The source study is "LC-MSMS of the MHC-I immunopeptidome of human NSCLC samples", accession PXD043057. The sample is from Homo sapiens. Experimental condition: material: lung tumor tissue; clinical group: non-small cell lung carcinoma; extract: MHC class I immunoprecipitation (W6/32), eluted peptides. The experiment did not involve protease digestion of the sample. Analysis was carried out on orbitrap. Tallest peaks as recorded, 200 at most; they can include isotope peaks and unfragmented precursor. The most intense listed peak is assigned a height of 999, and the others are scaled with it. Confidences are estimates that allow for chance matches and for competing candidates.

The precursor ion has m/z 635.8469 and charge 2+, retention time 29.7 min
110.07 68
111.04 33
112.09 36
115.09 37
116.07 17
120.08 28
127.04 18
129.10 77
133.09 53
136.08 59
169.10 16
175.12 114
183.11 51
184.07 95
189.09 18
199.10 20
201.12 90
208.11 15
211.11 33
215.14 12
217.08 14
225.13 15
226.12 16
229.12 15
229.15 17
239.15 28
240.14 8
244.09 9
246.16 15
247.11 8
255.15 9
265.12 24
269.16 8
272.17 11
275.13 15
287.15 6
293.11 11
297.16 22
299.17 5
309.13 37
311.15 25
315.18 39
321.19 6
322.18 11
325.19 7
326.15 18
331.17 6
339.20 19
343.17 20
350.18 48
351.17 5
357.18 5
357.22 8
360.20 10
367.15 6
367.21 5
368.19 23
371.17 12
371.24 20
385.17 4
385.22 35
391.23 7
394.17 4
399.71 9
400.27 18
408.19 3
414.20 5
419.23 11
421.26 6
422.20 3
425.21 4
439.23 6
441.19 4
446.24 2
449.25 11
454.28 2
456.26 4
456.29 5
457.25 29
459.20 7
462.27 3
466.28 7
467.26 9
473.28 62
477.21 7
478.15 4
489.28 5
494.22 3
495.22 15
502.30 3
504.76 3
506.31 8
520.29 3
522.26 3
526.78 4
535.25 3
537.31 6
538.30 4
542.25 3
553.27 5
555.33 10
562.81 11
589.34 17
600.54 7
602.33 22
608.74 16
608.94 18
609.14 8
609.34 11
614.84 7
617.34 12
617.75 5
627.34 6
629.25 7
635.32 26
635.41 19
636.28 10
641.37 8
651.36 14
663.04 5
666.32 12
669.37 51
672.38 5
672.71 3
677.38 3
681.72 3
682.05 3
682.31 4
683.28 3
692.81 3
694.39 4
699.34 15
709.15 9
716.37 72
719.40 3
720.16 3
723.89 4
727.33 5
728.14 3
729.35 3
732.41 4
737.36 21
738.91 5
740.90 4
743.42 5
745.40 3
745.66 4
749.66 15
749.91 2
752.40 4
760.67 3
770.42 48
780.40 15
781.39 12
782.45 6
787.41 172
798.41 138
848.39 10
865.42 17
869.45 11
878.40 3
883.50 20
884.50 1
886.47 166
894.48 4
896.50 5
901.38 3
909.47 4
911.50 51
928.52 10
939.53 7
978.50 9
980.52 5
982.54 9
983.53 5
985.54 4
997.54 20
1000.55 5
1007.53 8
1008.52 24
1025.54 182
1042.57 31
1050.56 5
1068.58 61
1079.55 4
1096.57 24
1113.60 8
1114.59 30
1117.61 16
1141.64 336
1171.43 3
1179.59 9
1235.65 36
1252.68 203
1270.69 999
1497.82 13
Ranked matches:
1. EVRVANELNAR, probability 0.99
Modifications: none | Molecular formula: C52H91N19O18 | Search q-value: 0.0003 | Measured neutral mass: 1269.679 Da | Order not shown by the fragments: none
Peak assignments: 112.09 -> Imm-R-NH3; 175.12 -> y1; 201.12 -> a2; 211.11 -> b2-H2O; 229.12 -> b2; 246.16 -> y2; 269.16 -> b5-H2O++; 299.17 -> internal LNA; 343.17 -> y3-NH3; 357.18 -> internal NEL; 357.22 -> a3; 360.20 -> y3; 367.21 -> b3-H2O; 368.19 -> b3-NH3; 385.22 -> b3; 399.71 -> b7++; 414.20 -> internal VANE; 456.26 -> b8++; 466.28 -> b4-H2O; 467.26 -> b4-NH3; 473.28 -> y4; 504.76 -> b9-NH3++; 537.31 -> b5-H2O; 538.30 -> b5-NH3; 555.33 -> b5; 562.81 -> y10-NH3++; 602.33 -> y5; 627.34 -> prec-NH3++; 641.37 -> a6; 651.36 -> b6-H2O; 669.37 -> b6; 699.34 -> y6-NH3; 716.37 -> y6; 770.42 -> a7; 780.40 -> b7-H2O; 781.39 -> b7-NH3; 787.41 -> y7; 798.41 -> b7; 869.45 -> y8-NH3; 883.50 -> a8; 884.50 -> a8 isotope; 886.47 -> y8; 894.48 -> b8-NH3; 911.50 -> b8; 997.54 -> a9; 1007.53 -> b9-H2O; 1008.52 -> b9-NH3; 1025.54 -> b9; 1042.57 -> y9; 1068.58 -> a10; 1079.55 -> b10-NH3; 1096.57 -> b10; 1141.64 -> y10; 1270.69 -> prec